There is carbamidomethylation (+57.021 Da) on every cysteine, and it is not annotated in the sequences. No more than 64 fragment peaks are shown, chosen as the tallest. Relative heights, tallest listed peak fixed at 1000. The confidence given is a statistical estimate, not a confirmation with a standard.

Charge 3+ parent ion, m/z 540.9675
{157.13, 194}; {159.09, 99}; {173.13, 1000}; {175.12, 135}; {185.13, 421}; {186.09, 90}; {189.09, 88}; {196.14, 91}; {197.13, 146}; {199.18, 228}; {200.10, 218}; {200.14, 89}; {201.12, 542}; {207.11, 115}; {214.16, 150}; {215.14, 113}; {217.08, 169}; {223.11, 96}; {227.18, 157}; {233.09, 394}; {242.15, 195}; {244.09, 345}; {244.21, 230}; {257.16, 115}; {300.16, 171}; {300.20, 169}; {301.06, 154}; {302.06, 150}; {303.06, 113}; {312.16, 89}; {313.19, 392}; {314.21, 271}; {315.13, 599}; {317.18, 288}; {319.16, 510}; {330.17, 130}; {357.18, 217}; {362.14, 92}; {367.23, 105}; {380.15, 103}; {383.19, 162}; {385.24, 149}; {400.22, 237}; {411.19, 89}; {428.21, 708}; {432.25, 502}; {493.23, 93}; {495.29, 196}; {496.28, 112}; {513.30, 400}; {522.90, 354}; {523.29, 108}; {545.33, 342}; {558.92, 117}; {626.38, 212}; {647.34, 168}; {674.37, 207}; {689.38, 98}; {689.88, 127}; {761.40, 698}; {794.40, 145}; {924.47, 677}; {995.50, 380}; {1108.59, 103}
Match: TVIAQIAYSEIIGDK (99%)
Calculated mass: 1619.8770 Da; From protein: 60S ribosomal protein L5, putative (EHI_006860, C4LU56); Location: 59-73; Taxon: Entamoeba histolytica; Precursor neutral mass: 1619.881 Da; Stretches of unproven order: T1-V2, G13-K15
Peak identities: 173.13 [a(2)], 761.40 [y(7)], 924.47 [y(8)], 201.12 [b(2)], 319.16 [y(3)], 432.25 [y(4)], 185.13 [internal IA], 513.30 [b(5)], 313.19 [internal IAQ], 995.50 [y(9)], 545.33 [y(5)], 314.21 [b(3)], 199.18 [internal II-CO], 200.10 [internal AQ], 626.38 [b(6)], 674.37 [y(6)], 495.29 [b(5)-H2O], 242.15 [internal QI], 157.13 [internal IA-CO], 217.08 [internal SE], 227.18 [internal II], 214.16 [internal QI-CO], 385.24 [b(4)], 330.17 [internal SEI], 496.28 [b(5)-NH3], 367.23 [b(4)-H2O], 380.15 [internal YSE], 1108.59 [y(10)], 493.23 [internal YSEI], 362.14 [internal YSE-H2O], 312.16 [internal SEI-H2O], 189.09 [internal SE-CO]

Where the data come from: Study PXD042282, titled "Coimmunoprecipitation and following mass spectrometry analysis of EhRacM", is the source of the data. Organism(s): Entamoeba histolytica HM-1:IMSS. Recorded for this sample: strain: HM-1:IMSS; material: trophozoites; genotype: HA-EhRacM overexpression; treatment: DSP crosslinking; medium: BIS medium; extract: anti-HA co-immunoprecipitation eluate. Enzyme: trypsin. The mass spectrometer was Orbitrap Fusion Lumos.